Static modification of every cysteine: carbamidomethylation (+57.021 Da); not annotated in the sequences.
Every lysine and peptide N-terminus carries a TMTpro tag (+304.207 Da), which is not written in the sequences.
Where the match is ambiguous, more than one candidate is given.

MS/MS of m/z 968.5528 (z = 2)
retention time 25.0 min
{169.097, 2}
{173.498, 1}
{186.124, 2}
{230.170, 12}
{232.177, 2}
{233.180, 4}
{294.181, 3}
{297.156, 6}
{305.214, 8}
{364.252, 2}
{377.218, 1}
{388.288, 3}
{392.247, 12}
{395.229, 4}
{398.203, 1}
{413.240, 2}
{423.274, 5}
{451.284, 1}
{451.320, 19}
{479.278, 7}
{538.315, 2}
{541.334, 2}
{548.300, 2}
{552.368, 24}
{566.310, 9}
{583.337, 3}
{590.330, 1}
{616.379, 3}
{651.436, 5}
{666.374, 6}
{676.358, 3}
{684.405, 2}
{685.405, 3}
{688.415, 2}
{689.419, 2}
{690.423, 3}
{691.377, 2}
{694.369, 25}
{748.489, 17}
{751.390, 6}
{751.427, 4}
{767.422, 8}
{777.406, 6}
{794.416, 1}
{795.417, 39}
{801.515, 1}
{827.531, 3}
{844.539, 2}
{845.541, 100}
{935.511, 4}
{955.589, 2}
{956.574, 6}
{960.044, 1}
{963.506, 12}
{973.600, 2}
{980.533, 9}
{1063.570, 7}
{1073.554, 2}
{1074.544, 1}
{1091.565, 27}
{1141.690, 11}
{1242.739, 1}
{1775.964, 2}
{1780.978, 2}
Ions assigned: [(451.320, "y1+"), (552.368, "y2+"), (651.436, "y3+"), (748.489, "y4+"), (845.541, "y5+"), (973.600, "y6+"), (1141.690, "y8+"), (1242.739, "y9+"), (392.247, "b1+"), (479.278, "b2+"), (566.310, "b3+"), (694.369, "b4+"), (795.417, "b5+"), (963.506, "b7+"), (1091.565, "b8+"), (827.531, "y5-H2O+"), (955.589, "y6-H2O+"), (956.574, "y6-NH3+"), (548.300, "b3-H2O+"), (676.358, "b4-H2O+"), (777.406, "b5-H2O+"), (1073.554, "b8-H2O+"), (1074.544, "b8-NH3+"), (364.252, "a1+"), (451.284, "a2+"), (538.315, "a3+"), (666.374, "a4+"), (767.422, "a5+"), (935.511, "a7+"), (1063.570, "a8+"), (960.044, "p-NH3++"), (169.097, "internal-PA"), (294.181, "internal-PPV"), (297.156, "internal-PAQ"), (395.229, "internal-PPVT"), (398.203, "internal-QTPA"), (590.330, "internal-PAQPPV"), (305.214, "cleaved tag")]
First choice: SSSQTPAQPPVTK
P(correct): 99%
Mods: only the fixed ones
Theoretical neutral mass: 1935.0922 Da
Mass error: -0.6 ppm
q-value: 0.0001
Residues whose order the peaks leave open: P6-A7

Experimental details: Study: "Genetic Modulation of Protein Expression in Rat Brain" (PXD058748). Species sampled: Rattus norvegicus. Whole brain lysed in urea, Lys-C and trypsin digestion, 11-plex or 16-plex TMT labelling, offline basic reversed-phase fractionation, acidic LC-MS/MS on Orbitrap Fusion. Experimental condition: material: whole brain. Peptides were generated by digestion with trypsin. Fragment spectra were generated by HCD and measured on Orbitrap Fusion.